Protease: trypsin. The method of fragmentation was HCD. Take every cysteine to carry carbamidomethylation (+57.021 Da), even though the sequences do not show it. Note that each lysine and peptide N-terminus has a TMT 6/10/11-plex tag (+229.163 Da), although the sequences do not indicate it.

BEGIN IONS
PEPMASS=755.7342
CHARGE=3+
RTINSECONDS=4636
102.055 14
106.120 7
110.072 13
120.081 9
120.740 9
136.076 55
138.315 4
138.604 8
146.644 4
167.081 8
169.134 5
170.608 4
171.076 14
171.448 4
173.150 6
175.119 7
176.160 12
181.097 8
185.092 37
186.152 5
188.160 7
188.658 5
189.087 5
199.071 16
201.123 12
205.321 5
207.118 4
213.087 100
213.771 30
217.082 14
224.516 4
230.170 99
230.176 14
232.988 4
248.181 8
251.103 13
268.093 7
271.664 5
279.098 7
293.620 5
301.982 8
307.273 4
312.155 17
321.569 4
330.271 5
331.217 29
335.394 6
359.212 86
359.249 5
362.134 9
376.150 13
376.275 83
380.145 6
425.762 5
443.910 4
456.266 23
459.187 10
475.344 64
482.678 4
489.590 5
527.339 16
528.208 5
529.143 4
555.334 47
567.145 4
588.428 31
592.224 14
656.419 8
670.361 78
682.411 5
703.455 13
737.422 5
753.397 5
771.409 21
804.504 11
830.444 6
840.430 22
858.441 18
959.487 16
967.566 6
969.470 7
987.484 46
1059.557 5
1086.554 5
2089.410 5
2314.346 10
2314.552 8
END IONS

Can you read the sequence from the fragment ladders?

Charge 3+ and m/z 755.7342 put the neutral mass of the precursor at 2264.181 Da.

Here is the y series, read from the C-terminus and starting from water plus a proton (19.018):
y1 376.275: +357.257 = K(+229.16)
y2 475.344: +99.069 = V
y3 588.428: +113.084 = L/I
y4 703.455: +115.027 = D
y5 804.504: +101.049 = T
y6 967.566: +163.062 = Y
The whole peptide (MH+) lies 1297.62 above the last y ion, matching unidentified residues

Starting from a proton (1.007), the b series reads from the N-terminus:
b1 359.212: +358.205 = E with the terminal +229.16
b2 456.266: +97.054 = P
b3 555.334: +99.068 = V
b4 670.361: +115.027 = D
b5 771.409: +101.048 = T
b6 858.441: +87.032 = S
b7 987.484: +129.043 = E
b8 1086.554: +99.070 = V

The complement of y 967.566 lies 212.08 from b 1086.554: possibly D + P (order not shown)

Result: EPVDTSEV(212.08 Da)YTDLVK, incomplete where a mass is shown. Read L as L or I.

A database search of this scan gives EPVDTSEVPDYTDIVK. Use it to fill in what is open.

212.08 = PD (calculated 212.080)
Total: 2264.183 Da calculated, 2264.181 Da from the precursor.

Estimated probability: 99%
Peaks accounted for: 376.275 [y1], 475.344 [y2], 588.428 [y3], 703.455 [y4], 804.504 [y5], 967.566 [y6], 359.212 [b1], 456.266 [b2], 555.334 [b3], 670.361 [b4], 771.409 [b5], 858.441 [b6], 987.484 [b7], 1086.554 [b8], 359.249 [y1-NH3], 753.397 [b5-H2O], 840.430 [b6-H2O], 969.470 [b7-H2O], 331.217 [a1], 527.339 [a3], 830.444 [a6], 959.487 [a7], 171.076 [internal TS-H2O], 185.092 [internal PD-CO], 189.087 [internal TS], 199.071 [internal DT-H2O], 213.087 [internal PD], 217.082 [internal DT], 251.103 [internal DY-CO], 279.098 [internal DY], 312.155 [internal PVD], 362.134 [internal DYT-H2O], 376.150 [internal PDY], 380.145 [internal DYT], 592.224 [internal PDYTD], 102.055 [immonium E], 136.076 [immonium Y], 230.170 [tag ion]